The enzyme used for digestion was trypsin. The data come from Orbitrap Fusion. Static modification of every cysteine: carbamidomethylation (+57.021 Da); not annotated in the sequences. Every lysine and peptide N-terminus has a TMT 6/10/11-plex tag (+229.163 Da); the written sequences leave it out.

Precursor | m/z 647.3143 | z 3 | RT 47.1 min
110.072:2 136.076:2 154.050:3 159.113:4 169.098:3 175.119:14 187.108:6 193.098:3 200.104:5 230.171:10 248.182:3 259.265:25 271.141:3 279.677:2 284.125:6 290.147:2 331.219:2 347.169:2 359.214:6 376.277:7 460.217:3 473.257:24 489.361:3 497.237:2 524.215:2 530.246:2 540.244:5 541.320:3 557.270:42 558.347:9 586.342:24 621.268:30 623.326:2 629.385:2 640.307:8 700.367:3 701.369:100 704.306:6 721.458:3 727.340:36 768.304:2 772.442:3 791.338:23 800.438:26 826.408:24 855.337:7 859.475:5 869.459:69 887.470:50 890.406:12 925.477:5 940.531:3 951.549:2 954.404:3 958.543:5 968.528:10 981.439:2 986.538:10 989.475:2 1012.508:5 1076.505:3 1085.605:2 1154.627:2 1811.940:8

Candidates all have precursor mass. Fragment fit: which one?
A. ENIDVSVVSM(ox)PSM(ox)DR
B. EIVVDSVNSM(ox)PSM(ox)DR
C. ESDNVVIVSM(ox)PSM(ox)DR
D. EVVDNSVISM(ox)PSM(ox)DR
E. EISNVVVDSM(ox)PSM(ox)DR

Which one? A, ENIDVSVVSM(ox)PSM(ox)DR.

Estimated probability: 0.99
What each peak is: 159.113 is int(VS-CO), 169.098 is int(VS-H2O), 175.119 is y1, 187.108 is int(VS), 230.171 is whole tag, 290.147 is y2, 331.219 is a1, 359.214 is b1, 460.217 is y4-CH4SO, 473.257 is b2, 524.215 is y4, 557.270 is y5-CH4SO, 558.347 is a3, 586.342 is b3, 621.268 is y5, 701.369 is b4, 704.306 is y6-CH4SO, 768.304 is y6, 772.442 is a5, 791.338 is y7-CH4SO, 800.438 is b5, 855.337 is y7, 859.475 is a6, 869.459 is b6-H2O, 887.470 is b6, 890.406 is y8-CH4SO, 954.404 is y8, 958.543 is a7, 968.528 is b7-H2O, 986.538 is b7, 989.475 is y9-CH4SO, 1076.505 is y10-CH4SO, 1085.605 is b8, 1154.627 is b9-H2O